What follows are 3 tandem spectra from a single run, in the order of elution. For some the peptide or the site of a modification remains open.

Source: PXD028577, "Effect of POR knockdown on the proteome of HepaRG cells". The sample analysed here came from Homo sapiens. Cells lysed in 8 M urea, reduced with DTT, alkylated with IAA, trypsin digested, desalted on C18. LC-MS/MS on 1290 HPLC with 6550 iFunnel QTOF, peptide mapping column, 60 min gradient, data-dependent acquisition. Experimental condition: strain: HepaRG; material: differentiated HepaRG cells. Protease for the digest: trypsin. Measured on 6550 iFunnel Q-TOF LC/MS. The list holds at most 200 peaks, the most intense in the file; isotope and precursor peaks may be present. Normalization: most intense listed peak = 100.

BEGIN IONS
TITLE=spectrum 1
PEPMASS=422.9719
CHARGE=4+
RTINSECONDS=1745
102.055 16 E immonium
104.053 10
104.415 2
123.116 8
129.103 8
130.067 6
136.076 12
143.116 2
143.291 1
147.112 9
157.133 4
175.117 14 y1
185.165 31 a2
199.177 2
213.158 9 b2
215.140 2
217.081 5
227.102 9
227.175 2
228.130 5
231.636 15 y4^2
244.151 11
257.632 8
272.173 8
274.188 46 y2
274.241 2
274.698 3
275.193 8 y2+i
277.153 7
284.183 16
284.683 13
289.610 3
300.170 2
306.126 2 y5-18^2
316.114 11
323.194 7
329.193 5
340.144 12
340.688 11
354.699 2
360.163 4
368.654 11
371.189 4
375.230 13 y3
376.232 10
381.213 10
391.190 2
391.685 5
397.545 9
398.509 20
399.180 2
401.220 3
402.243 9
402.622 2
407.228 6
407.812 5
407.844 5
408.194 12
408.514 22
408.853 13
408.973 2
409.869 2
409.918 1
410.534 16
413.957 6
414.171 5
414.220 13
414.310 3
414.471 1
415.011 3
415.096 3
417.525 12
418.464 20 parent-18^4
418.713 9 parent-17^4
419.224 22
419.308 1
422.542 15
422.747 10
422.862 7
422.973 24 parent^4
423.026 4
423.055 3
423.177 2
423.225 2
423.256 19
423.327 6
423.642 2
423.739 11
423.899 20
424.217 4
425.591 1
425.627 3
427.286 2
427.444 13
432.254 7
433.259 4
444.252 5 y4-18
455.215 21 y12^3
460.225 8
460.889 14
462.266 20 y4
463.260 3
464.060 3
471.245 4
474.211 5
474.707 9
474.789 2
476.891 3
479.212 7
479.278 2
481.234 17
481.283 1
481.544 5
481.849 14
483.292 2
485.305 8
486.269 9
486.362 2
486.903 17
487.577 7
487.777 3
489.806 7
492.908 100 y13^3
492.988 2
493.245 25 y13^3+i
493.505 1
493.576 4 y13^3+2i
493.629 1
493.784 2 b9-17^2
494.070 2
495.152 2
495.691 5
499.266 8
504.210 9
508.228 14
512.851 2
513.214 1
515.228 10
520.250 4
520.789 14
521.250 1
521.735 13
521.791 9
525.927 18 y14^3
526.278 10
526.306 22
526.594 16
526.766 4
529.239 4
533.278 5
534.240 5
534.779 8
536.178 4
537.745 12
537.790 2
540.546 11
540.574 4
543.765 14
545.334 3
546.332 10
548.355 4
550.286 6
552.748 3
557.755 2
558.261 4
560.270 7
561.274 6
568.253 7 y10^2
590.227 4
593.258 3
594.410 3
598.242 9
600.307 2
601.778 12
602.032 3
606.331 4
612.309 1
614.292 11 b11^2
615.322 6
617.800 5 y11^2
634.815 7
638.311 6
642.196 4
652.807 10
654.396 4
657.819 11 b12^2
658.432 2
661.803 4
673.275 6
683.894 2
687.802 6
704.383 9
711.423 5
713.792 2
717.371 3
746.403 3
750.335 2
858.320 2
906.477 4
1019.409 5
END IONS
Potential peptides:
1) LVLEVAQHLGESTVR with a calcium ion in place of two protons (+37.947 Da) (unlocalised) [fairly high]
From protein: ATP synthase F(1) complex subunit beta, mitochondrial (ATP5F1B, P06576)
Measured neutral mass: 1687.858 Da

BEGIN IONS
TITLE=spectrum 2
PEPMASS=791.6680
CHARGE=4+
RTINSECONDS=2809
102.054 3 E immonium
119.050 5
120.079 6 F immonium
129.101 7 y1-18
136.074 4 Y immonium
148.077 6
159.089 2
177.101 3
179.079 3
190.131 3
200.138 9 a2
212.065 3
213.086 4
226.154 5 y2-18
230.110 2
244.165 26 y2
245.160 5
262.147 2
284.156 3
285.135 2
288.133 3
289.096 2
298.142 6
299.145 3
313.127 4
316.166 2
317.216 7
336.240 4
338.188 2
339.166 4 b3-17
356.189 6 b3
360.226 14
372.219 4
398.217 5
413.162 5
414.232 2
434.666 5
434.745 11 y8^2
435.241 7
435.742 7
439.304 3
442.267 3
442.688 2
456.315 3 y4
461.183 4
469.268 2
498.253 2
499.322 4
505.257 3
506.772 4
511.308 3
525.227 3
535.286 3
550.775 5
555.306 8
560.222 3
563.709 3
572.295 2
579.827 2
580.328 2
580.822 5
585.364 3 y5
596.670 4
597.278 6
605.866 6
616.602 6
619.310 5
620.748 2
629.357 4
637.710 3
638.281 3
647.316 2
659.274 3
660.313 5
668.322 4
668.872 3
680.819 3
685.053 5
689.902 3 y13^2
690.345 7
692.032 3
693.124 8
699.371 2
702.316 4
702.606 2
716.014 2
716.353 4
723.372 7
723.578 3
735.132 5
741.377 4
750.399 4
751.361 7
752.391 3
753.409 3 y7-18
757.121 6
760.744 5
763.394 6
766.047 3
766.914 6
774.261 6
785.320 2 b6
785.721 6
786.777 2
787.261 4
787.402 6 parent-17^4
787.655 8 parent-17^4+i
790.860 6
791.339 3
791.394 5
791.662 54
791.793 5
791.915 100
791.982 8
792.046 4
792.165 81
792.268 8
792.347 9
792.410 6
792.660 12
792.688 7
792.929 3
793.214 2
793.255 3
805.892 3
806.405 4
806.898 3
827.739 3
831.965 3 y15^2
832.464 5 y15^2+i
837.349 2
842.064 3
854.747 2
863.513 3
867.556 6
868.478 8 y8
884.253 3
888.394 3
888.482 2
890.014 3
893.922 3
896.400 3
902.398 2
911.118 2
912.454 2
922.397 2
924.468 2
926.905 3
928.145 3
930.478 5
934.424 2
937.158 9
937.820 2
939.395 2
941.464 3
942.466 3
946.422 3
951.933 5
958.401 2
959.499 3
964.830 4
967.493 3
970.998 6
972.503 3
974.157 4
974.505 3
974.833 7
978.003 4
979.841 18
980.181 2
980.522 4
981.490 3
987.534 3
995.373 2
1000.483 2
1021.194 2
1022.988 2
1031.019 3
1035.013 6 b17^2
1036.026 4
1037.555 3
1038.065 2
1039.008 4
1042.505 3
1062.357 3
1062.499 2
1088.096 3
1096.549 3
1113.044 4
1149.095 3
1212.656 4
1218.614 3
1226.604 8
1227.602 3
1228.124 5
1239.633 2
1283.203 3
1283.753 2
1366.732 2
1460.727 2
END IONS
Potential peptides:
1) NLQLDYVDLYLIHFPVSVKPGEEVIPK plus a potassium ion in place of a proton (+37.956 Da), site not determined [low]
Measured neutral mass: 3162.643 Da

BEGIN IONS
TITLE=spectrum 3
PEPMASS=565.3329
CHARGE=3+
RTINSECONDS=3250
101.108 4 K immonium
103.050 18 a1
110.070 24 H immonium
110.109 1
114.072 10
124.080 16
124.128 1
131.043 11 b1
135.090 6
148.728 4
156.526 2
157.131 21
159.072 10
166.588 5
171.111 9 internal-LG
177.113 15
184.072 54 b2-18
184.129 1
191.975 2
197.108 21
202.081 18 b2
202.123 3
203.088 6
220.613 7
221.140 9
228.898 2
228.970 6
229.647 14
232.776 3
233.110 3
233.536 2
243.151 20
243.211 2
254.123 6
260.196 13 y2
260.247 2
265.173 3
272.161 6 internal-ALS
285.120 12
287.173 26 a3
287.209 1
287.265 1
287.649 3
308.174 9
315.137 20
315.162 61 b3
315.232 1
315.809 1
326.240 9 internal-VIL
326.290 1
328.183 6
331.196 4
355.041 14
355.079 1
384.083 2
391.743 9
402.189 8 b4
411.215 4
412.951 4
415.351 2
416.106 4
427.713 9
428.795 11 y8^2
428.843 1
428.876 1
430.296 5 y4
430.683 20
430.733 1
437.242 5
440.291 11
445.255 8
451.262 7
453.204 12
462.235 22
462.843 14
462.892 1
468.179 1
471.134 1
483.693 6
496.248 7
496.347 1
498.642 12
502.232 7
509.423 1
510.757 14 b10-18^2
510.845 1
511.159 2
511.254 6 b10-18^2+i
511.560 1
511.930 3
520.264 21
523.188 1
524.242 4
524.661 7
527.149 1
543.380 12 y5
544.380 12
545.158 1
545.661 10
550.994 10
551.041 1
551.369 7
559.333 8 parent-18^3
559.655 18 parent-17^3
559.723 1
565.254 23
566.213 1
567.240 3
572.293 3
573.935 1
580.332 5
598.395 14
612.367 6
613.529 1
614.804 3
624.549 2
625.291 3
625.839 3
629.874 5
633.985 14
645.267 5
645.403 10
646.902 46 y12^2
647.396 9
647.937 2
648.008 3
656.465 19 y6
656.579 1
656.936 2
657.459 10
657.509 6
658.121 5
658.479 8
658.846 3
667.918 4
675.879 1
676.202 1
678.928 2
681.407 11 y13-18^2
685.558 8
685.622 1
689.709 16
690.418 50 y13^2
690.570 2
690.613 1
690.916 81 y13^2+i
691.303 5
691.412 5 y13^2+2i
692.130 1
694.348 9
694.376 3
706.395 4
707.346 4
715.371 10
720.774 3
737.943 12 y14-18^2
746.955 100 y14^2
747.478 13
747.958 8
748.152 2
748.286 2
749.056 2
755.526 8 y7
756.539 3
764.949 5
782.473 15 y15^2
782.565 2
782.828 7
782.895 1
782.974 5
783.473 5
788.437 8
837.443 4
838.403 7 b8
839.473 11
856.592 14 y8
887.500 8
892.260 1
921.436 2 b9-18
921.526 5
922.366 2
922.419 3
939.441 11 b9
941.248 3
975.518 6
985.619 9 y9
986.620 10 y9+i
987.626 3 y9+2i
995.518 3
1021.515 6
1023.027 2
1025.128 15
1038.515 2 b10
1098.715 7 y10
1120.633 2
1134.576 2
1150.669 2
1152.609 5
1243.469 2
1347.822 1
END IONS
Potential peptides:
1) (carb)-SALSGHLETVILGLLK [fairly high]
Modifications: carbamylation on the N-terminus
Measured neutral mass: 1692.977 Da